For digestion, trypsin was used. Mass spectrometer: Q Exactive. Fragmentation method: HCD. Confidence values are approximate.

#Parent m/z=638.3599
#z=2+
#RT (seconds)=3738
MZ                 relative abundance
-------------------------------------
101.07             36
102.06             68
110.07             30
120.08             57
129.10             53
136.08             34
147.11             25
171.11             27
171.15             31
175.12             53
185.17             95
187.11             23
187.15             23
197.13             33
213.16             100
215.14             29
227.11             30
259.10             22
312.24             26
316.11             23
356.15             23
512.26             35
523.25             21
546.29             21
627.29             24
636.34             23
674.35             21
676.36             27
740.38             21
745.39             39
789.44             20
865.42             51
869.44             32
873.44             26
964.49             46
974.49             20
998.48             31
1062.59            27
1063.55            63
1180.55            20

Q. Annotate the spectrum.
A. 147.11: y1, 523.25: y5, 636.34: y6, 865.42: y8, 964.49: y9, 1063.55: y10, 213.16: b2, 312.24: b3, 129.10: y1-H2O, 185.17: a2, 120.08: immonium F

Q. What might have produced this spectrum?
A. LVVVNDLGGDFK, probability 99%

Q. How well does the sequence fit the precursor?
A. The theoretical m/z is 638.3508, which gives an error of +14.3 ppm.

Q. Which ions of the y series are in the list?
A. y1, y5, y6, y8, y9 and y10.

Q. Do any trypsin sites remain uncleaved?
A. Zero.